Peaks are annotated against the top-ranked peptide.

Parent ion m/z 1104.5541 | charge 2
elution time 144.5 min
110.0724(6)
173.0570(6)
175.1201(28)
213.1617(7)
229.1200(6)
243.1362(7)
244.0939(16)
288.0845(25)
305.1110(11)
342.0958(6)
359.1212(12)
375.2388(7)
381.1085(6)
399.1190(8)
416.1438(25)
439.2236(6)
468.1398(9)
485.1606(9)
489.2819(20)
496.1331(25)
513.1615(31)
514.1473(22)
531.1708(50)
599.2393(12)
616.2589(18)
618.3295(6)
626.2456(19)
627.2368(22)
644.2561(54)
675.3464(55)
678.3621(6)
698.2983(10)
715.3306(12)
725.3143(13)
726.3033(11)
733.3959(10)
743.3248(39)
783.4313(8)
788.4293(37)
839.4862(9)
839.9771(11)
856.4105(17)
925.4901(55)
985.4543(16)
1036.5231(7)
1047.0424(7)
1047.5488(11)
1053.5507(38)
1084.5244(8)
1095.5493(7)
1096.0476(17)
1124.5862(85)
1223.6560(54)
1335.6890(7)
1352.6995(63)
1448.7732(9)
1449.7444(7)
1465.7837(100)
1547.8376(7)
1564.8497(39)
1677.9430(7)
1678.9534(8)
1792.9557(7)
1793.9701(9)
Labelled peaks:
y1 +R 175.12
y3 +TV 375.24
y4 +N 489.28
y5 +E 618.33
y6 +G 675.35
y7 +L 788.43
y8 +H 925.49
y9 +Q 1053.55
y10 +A 1124.59
y11 +V 1223.66
y12 +E 1352.70
y13 +L 1465.78
y13++ 733.40
y14 +V 1564.85
y15 +L 1677.94
y16 +D 1792.96
y19++ +GDQ 1047.04
b2 +N(deam)G 173.06
b3 +D 288.08
b4 +Q 416.14
b5 +D 531.17
b6 +L 644.26
b7 +V 743.32
b8 +L 856.41
b9 +E 985.45
b10 +V 1084.52
y9-NH3 1036.52
y14-NH3 1547.84
b4-NH3 399.12
b5-H2O 513.16
b5-NH3 514.15
b6-H2O 626.25
b7-H2O 725.31
b7-NH3 726.30
a6 616.26
a7 715.33
prec-H2O++ 1095.55
prec-NH3++ 1096.05
internal LV 213.16
internal DL 229.12
internal LE 243.14
internal DQ 244.09
internal DQD 359.12
Imm-H 110.07
y19++ iso1 1047.55
y15 iso1 1678.95
y16 iso1 1793.97
ID: N(deam)GDQDLVLEVAQHLGENTVR (99%)
Modifications: deamidation on N1; Chemical formula: C92H150N28O35; Error: +5.3 ppm; Matched intensity: 87%; Protein: ATP synthase subunit beta (ATP2, A0A1D8PKZ9); Organism: Candida albicans; Precursor neutral mass: 2207.094 Da

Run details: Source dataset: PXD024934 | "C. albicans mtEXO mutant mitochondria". Biological source: Candida albicans. Sample conditions: material: isolated mitochondria; extract: FASP trypsin digest. Proteins were proteolysed with trypsin. Acquired on LTQ Orbitrap Elite with HCD.